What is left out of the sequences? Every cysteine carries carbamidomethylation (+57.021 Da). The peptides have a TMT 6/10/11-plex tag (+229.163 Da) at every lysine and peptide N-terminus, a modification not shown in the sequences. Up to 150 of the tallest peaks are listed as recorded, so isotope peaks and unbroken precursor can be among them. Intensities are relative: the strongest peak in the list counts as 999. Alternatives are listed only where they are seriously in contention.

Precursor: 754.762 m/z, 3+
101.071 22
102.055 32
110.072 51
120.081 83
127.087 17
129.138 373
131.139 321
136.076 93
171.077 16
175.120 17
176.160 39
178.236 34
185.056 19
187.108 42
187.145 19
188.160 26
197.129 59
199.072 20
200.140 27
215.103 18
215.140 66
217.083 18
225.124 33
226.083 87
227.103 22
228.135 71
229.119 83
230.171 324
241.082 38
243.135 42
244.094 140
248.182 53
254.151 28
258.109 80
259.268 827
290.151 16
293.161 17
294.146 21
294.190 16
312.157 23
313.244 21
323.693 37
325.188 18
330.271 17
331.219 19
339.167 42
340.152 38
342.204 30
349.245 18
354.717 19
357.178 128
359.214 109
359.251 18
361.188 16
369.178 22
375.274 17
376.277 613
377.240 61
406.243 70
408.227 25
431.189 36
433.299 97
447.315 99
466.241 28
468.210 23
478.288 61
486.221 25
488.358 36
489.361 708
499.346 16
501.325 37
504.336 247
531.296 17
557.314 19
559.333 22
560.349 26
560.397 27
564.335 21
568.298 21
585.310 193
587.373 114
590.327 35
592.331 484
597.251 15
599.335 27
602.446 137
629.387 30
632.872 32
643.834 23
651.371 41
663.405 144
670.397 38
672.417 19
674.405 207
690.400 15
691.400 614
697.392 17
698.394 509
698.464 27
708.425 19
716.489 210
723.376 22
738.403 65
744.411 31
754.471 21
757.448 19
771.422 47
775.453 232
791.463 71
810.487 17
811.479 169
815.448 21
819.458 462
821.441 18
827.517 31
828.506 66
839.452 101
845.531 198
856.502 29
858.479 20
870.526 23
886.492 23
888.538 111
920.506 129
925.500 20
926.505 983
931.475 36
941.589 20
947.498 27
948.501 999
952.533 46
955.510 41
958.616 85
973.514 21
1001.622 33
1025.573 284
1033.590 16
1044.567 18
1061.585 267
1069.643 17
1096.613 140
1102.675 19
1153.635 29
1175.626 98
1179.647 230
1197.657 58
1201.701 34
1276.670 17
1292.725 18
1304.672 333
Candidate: EPEIIDVATLLTSM(ox)GAK (prob. 0.99)
Mods: oxidation on M14
Formula: C94[13C]8H174N20[15N]2O32S
Share of listed intensity explained: 39%
Bond coverage: 15 of 16
Source protein: UDP-N-acetylglucosamine 1-carboxyvinyltransferase 2 (murAB, P19670)
Precursor neutral mass: 2261.264 Da
Peaks accounted for:
* 376.277 = y1
* 447.315 = y2
* 504.336 = y3
* 651.371 = y4
* 738.403 = y5
* 839.452 = y6
* 952.533 = y7
* 359.214 = b1
* 585.310 = b3
* 698.394 = b4
* 811.479 = b5
* 926.505 = b6
* 1025.573 = b7
* 1096.613 = b8
* 1197.657 = b9
* 359.251 = y1-NH3
* 587.373 = y4-CH4SO
* 674.405 = y5-CH4SO
* 361.188 = y5-NH3++
* 775.453 = y6-CH4SO
* 821.441 = y6-H2O
* 888.538 = y7-CH4SO
* 1001.622 = y8-CH4SO
* 1102.675 = y9-CH4SO
* 1179.647 = b9-H2O
* 1292.725 = b10-H2O
* 331.219 = a1
* 557.314 = a3
* 670.397 = a4
* 342.204 = IID internal
* 568.298 = PEIID internal
* 102.055 = E immonium
* 230.171 = intact tag
* 129.138 = reporter ion
* 131.139 = reporter ion

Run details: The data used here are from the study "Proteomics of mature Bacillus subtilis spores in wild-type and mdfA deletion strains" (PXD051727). Species sampled: Bacillus subtilis PY79. Sample details: strain: PY79; material: mature spores; extract: high pH reversed-phase peptide fraction; fraction: 4. Protease: trypsin. Acquired on Orbitrap Fusion.